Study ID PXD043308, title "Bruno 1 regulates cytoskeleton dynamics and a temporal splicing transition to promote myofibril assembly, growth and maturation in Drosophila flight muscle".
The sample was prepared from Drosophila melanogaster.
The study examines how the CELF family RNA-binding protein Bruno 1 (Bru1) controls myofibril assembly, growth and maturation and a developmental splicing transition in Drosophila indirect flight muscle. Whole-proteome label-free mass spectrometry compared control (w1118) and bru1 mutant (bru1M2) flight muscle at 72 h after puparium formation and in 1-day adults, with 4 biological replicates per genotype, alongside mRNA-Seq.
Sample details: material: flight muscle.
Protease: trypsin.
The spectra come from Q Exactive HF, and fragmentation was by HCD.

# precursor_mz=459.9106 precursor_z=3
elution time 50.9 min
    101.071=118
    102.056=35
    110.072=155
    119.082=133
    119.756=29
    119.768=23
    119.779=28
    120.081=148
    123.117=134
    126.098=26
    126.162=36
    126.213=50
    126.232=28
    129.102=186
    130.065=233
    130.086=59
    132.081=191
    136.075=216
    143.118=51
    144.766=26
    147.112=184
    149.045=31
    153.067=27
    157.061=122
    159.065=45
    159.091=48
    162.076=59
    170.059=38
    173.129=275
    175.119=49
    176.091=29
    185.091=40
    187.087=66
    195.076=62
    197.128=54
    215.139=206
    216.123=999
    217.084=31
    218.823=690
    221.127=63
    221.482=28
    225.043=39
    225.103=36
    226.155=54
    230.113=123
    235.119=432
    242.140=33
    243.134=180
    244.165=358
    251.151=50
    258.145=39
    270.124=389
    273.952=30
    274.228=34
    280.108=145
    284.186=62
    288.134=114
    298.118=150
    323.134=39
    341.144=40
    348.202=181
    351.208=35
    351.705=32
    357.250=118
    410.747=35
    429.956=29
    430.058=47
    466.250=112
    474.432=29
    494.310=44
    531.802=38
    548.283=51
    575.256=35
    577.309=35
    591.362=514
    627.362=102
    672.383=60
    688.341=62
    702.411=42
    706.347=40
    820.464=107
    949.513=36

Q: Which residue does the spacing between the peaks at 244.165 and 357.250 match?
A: gap=113.085; residue=leucine or isoleucine (L/I); residue mass=113.084

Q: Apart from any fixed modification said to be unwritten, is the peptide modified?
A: No modification to report.

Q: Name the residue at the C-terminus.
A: Lysine, written K.

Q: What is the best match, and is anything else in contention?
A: EWLETQPHLPK
Confidence in the match: almost certain
Next best: none

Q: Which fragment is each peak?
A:
ion	m/z
immonium Q	101.07
a1	102.06
immonium H	110.07
y1-H2O	129.10
y1-NH3	130.09
y1	147.11
immonium W	159.09
y2-H2O	226.16
y2	244.17
a2	288.13
b2-H2O	298.12
internal PHL	348.20
y6-NH3++	351.71
y3	357.25
y8-H2O++	466.25
y4	494.31
y9++	531.80
y5	591.36
y7	820.46
y8	949.51